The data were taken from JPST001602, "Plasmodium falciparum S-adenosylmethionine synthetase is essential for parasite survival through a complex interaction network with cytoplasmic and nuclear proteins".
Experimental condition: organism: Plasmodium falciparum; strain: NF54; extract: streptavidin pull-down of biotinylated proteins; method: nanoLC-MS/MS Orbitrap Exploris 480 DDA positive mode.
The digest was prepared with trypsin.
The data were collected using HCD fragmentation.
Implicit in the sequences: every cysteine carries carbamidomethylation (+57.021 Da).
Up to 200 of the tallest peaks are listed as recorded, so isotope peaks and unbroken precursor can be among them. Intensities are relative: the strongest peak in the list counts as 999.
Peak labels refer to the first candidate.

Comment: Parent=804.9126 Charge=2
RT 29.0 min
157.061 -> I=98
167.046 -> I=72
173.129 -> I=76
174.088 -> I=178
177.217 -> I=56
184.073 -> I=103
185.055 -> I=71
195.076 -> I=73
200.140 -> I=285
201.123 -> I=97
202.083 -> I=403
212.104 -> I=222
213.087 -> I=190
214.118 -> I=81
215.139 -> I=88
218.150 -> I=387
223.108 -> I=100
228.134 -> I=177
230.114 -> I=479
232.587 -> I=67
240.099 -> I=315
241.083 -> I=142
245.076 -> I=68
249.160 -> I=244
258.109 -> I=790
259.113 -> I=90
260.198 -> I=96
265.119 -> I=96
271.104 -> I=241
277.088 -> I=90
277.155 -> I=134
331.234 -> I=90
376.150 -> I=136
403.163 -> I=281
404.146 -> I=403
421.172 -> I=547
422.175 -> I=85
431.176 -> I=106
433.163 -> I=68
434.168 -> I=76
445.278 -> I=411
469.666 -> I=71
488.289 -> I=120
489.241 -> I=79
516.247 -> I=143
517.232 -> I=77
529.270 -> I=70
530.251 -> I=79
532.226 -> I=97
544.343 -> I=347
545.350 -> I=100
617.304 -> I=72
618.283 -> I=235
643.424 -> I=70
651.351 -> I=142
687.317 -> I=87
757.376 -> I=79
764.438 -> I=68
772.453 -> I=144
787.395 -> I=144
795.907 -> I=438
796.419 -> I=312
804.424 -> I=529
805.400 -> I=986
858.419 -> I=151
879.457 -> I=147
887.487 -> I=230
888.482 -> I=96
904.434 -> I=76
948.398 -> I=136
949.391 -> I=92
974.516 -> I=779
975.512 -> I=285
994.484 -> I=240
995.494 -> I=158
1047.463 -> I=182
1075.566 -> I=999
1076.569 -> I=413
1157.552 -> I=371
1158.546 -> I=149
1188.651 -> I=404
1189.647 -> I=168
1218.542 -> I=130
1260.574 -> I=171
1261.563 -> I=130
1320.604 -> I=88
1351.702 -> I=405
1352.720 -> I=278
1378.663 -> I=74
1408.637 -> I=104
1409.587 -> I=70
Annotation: {"200.140": "y2-H2O", "201.123": "y2-NH3", "214.118": "internal VN", "215.139": "internal LT", "218.150": "y2", "228.134": "internal NI", "230.114": "a2", "240.099": "b2-H2O", "241.083": "b2-NH3", "245.076": "internal DE", "249.160": "internal YL-CO", "258.109": "b2", "259.113": "b2 13C", "277.155": "internal YL", "331.234": "y3", "403.163": "b3-H2O", "404.146": "b3-NH3", "421.172": "b3", "422.175": "b3 13C", "431.176": "internal SDEV", "445.278": "y4", "516.247": "b4-H2O", "517.232": "b4-NH3", "544.343": "y5", "545.350": "y5 13C", "618.283": "b5-NH3", "772.453": "y7", "795.907": "precursor-H2O++", "887.487": "y8", "888.482": "y8 13C", "948.398": "b8-H2O", "974.516": "y9", "975.512": "y9 13C", "1047.463": "b9-H2O", "1075.566": "y10", "1076.569": "y10 13C", "1188.651": "y11", "1189.647": "y11 13C", "1260.574": "b11-H2O", "1351.702": "y12"}
Top candidate: QEYLTSDEVVNIAK [confident]
PTMs: none
Monoisotopic mass: 1607.8043 Da
Cleavages seen: 10 of 13
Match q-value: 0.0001
Precursor neutral mass: 1607.811 Da